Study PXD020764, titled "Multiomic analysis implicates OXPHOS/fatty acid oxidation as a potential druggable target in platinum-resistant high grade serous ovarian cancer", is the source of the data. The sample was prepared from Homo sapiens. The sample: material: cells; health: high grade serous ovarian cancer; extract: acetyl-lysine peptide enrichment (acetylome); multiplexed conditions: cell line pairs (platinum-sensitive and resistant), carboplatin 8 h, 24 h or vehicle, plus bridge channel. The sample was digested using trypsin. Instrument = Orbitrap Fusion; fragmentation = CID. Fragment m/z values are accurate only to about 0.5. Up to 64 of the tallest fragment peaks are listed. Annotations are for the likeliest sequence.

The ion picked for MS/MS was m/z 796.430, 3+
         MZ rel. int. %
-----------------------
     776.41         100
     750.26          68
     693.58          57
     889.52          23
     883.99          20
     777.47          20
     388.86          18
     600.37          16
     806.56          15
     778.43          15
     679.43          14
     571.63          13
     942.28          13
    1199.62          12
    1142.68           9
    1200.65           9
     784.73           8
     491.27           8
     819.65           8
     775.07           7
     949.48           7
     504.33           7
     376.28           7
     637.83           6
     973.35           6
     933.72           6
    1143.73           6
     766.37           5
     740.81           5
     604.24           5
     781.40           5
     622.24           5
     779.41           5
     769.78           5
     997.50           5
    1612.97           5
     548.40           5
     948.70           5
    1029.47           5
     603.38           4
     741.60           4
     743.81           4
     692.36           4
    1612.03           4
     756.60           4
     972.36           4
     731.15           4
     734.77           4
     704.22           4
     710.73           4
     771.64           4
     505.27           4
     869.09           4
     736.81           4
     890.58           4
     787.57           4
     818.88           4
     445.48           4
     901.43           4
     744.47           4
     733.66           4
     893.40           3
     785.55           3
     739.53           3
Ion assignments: 376.28 = y1+ +K[TMT6plex], 491.27 = y2+ +D, 622.24 = y3+ +M, 679.43 = y4+ +G, 776.41 = y5+ +P, 388.86 = y5++, 889.52 = y6+ +I, 972.36 = b6+, 1029.47 = b7+ +G, 1142.68 = b8+ +I, 571.63 = b8++, 1199.62 = b9+ +G, 600.37 = b9++, 693.58 = b10++ +W, 750.26 = b11++ +L, 806.56 = b12++ +I, 604.24 = y3-H2O+, 692.36 = b4-H2O+, 997.50 = b16-H2O++, 777.47 = y5+ M+1, 890.58 = y6+ M+1, 1143.73 = b8+ M+1, 1200.65 = b9+ M+1
Top hit: [TMT6plex]-TYDTYVGIGWLIPGMDK[TMT6plex] - 99%
Modifications: a TMT 6/10/11-plex tag on the N-terminus and a TMT 6/10/11-plex tag on K17 | Elemental formula: C106[13C]8H173N21[15N]2O30S | Monoisotopic mass: 2386.2649 Da | Intensity explained: 65% | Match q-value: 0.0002 | Source protein: Peptidyl-prolyl cis-trans isomerase FKBP9 (FKBP9, O95302)